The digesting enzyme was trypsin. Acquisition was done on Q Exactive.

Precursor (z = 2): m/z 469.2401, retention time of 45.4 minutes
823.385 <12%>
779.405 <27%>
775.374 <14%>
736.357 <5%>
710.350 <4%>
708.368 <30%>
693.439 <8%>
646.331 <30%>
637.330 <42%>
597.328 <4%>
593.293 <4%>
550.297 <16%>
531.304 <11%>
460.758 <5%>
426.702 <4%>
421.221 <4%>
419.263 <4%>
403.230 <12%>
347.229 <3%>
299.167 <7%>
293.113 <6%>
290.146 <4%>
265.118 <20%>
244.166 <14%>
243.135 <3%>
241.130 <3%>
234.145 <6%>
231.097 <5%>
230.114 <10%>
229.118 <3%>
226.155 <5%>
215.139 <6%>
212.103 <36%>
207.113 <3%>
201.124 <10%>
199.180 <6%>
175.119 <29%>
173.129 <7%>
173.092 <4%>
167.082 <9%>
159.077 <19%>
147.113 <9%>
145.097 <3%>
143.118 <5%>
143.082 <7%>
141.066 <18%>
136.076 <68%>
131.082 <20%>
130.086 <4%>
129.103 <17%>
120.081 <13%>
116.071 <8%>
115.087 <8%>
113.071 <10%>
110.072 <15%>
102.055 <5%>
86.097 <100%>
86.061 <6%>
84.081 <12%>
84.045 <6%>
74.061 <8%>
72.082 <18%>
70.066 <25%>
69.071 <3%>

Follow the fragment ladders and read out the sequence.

The precursor ion at m/z 469.2401 carries charge 2+, so its neutral mass is 936.466 Da.

y series read C-terminus first; origin at water plus a proton (19.018):
y1 175.119: +156.101 = R
y2 290.146: +115.027 = D
y3 403.230: +113.084 = L/I
y4 550.297: +147.067 = F
y5 637.330: +87.033 = S
y6 708.368: +71.038 = A
y7 779.405: +71.037 = A
Mass difference, last y ion to MH+: 158.07 = a gap, perhaps A + S, or G + T

b ions, from the N-terminus, starting at a proton (1.007):
b2 159.077: +158.070 = a gap, perhaps A + S, or G + T
b3 230.114: +71.037 = A

These singly charged ions give only part of the sequence: [158.070 Da]AASFLDR. Mass does not tell L from I, so L stands for either.

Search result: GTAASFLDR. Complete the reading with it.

158.070 = GT (calculated 158.069)
Whole peptide: calculated 936.466 Da, measured 936.466.

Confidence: 99%
Peak identities:
mz,ion
175.119,y1
290.146,y2
403.230,y3
550.297,y4
637.330,y5
708.368,y6
779.405,y7
159.077,b2
230.114,b3
141.066,b2-18
212.103,b3-18
131.082,a2
115.087,int AA-28
143.082,int AA
145.097,int TA-28
173.092,int TA
201.124,int LD-28
229.118,int LD
74.061,imm(T)
86.097,imm(L/I)
120.081,imm(F)